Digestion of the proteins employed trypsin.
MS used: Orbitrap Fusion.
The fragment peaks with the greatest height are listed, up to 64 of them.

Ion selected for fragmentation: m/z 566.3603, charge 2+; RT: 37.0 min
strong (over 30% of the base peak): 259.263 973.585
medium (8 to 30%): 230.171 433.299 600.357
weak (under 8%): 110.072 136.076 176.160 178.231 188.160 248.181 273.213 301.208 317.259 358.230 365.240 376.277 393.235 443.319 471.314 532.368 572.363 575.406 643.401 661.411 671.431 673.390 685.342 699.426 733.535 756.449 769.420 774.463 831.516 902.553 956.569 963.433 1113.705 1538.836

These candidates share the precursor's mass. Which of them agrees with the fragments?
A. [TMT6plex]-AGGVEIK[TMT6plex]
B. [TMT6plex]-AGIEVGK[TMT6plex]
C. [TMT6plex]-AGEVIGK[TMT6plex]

Option B.

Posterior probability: 99%
Ion assignments: 230.171 is tag ion; 273.213 is a(1); 301.208 is b(1); 358.230 is b(2); 376.277 is y(1); 433.299 is y(2); 443.319 is a(3); 471.314 is b(3); 532.368 is y(3); 572.363 is a(4); 600.357 is b(4); 643.401 is y(4)-H2O; 661.411 is y(4); 671.431 is a(5); 699.426 is b(5); 756.449 is b(6); 831.516 is y(6)